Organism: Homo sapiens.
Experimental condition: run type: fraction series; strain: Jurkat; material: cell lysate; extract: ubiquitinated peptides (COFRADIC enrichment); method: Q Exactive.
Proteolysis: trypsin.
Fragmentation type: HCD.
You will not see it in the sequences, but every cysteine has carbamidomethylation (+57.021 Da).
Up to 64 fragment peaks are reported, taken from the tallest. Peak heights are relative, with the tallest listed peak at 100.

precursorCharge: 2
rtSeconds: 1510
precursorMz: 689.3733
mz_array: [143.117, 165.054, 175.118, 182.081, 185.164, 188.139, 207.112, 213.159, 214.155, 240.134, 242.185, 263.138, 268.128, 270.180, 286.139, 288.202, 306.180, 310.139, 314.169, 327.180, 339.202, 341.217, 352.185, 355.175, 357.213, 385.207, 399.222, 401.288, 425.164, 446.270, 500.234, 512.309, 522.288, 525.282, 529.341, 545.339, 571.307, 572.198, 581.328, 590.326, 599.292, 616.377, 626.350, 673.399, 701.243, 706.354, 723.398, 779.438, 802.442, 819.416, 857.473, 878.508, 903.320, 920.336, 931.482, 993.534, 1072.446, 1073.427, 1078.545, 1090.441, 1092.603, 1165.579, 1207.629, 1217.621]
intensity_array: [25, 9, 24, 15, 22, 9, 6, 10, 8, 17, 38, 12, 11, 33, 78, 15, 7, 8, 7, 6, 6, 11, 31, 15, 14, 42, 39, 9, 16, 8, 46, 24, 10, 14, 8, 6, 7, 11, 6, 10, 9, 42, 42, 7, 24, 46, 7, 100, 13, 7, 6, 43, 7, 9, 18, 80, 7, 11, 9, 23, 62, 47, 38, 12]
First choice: (+42.01)-KDVDVYSQILR
Conf.: 0.99
Modifications: acetylation on the N-terminus
Formula: C61H100N16O20
Matched intensity: 48%
Protein match: Nuclear pore complex protein Nup85 (NUP85, Q9BW27)
Protein positions: 59-69
Protein's organism: Homo sapiens
Observed mass: 1376.732 Da
Marked peaks: 779.438 = y6; 993.534 = y8; 286.139 = b2; 1092.603 = y9; 500.234 = b4; 878.508 = y7; 616.377 = y5; 385.207 = b3; 1207.629 = y10; 143.117 = a1; 175.118 = y1; 288.202 = y2; 357.213 = a3; 263.138 = int(VY); 268.128 = b2-H2O; 401.288 = y3; 529.341 = y4; 314.169 = int(VDV)